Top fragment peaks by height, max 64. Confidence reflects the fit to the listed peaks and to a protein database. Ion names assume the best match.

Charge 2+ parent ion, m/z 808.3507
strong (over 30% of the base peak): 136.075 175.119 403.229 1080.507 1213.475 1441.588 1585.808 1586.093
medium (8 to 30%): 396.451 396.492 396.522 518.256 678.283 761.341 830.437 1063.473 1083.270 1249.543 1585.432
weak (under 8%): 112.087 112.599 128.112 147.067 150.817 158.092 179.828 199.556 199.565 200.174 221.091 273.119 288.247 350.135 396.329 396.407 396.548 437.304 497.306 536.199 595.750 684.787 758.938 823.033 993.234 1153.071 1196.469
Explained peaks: {"175.12": "y1", "403.23": "y3", "518.26": "y4", "761.34": "y6", "1080.51": "y8", "221.09": "b2", "350.14": "b3", "536.20": "b5", "1213.48": "b10", "1441.59": "b12", "158.09": "y1-NH3", "273.12": "y2-NH3", "1063.47": "y8-NH3", "1249.54": "y10-NH3", "112.09": "R-NH3 immonium", "136.08": "Y immonium"}
Rank 1: YGEADYRNEDLDR, 0.99
Formula: C67H98N20O27
Precursor mass error: -2.6 ppm
Matched intensity: 60%
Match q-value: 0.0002
Source protein: Neuropeptide-Like Protein (G4VFZ4)
Residues: 26-38
Measured neutral mass: 1614.687 Da

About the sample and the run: The biological source of the sample is Schistosoma mansoni. Digested with trypsin. Instrument: Q Exactive HF.